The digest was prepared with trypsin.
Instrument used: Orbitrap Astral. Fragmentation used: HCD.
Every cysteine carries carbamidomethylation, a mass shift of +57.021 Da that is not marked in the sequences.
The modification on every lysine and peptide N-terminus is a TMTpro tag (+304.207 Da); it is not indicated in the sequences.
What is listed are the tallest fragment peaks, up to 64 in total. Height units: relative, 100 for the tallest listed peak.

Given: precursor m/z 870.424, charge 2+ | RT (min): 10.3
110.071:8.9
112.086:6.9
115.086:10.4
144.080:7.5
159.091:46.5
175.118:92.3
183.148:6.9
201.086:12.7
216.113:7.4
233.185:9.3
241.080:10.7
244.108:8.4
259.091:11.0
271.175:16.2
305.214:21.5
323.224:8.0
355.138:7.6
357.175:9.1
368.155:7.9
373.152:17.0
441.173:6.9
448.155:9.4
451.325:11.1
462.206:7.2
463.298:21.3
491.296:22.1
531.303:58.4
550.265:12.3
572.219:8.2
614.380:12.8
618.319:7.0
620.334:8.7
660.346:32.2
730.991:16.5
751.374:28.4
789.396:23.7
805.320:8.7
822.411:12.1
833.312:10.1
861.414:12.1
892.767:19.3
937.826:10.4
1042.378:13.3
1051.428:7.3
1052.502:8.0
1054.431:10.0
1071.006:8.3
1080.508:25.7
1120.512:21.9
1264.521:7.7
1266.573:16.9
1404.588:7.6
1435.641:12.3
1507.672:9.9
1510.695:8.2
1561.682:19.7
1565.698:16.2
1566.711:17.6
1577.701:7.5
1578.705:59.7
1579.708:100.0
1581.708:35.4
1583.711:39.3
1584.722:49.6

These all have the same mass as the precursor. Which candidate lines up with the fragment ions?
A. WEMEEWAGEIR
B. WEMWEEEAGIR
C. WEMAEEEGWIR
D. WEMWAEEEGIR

Best fit: C
The b and y ions that match come to 7 for A, 6 for B, 12 for C and 7 for D.

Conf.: secure, 99%
Identified fragments:
* 112.086 = imm(R-NH3)
* 159.091 = imm(W)
* 175.118 = y1
* 271.175 = y2-NH3
* 305.214 = intact tag
* 355.138 = internal EGW-H2O
* 373.152 = internal EGW
* 463.298 = a1
* 491.296 = b1
* 531.303 = y4
* 620.334 = b2
* 660.346 = y5
* 751.374 = b3
* 789.396 = y6
* 822.411 = b4
* 861.414 = parent-H2O++
* 1052.502 = a6
* 1080.508 = b6
* 1120.512 = y9
* 1266.573 = b8
* 1565.698 = b10
* 1566.711 = b10 iso1